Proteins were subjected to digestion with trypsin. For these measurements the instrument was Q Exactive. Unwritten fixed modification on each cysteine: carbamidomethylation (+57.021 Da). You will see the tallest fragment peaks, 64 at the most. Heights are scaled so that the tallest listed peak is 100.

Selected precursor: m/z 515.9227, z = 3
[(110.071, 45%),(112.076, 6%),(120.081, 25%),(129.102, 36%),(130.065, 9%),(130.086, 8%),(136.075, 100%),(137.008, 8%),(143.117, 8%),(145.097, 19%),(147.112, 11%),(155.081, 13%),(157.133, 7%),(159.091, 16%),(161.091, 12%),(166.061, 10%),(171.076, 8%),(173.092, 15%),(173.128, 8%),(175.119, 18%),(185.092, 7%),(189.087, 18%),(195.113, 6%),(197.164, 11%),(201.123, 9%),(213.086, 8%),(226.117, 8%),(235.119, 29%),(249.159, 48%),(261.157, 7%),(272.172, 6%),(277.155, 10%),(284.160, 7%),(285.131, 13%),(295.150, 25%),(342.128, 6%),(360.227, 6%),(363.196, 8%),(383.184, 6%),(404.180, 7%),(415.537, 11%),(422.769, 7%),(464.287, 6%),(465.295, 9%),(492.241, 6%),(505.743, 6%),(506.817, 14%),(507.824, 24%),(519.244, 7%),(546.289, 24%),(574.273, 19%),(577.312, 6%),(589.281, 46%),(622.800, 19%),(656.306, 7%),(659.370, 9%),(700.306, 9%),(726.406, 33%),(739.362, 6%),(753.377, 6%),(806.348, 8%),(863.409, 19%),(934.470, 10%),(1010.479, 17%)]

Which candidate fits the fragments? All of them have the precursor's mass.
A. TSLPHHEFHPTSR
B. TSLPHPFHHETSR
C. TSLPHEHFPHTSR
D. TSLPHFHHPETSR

D, i.e. TSLPHFHHPETSR.

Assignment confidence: firm, 99%
Fragment annotation: 110.071 Imm-H; 120.081 Imm-F; 161.091 a2; 171.076 b2-H2O; 175.119 y1; 189.087 b2; 284.160 b3-H2O; 295.150 y5²⁺; 363.196 y3; 415.537 y10³⁺; 492.241 y4; 505.743 y8²⁺; 519.244 internal-PHFH; 574.273 y9²⁺; 622.800 y10²⁺; 656.306 internal-PHFHH; 863.409 y7; 1010.479 y8